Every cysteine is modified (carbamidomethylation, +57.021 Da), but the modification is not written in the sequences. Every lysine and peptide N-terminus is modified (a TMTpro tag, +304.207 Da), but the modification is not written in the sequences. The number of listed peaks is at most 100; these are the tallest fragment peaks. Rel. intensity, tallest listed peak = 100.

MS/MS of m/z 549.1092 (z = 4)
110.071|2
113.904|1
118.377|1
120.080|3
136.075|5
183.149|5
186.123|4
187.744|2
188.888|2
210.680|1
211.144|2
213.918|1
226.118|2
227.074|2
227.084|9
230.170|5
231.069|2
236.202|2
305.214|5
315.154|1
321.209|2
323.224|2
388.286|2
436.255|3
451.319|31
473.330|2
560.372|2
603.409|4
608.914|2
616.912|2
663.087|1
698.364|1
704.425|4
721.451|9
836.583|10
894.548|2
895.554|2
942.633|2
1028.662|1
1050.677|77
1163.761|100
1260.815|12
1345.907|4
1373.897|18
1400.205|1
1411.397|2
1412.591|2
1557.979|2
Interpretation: VKVDIPIVGNVK (confidence 0.99)
Modifications: only the fixed ones; Formula: C83[13C]21H180N18[15N]6O25; Monoisotopic mass: 2192.4078 Da; Cleavages seen: 7 of 11; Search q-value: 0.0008
Peak annotations: IP-CO internal at 183.149; IP internal at 211.144; whole tag at 305.214; y1 at 451.319; y4-NH3 at 704.425; y4 at 721.451; b2 at 836.583; b4 at 1050.677; b5 at 1163.761; b6 at 1260.815; a7 at 1345.907; b7 at 1373.897

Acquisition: The digestion used trypsin. Tandem mass spectra were obtained on Orbitrap Exploris 480. Fragments with a clear isotope pattern were recalculated as singly charged ions.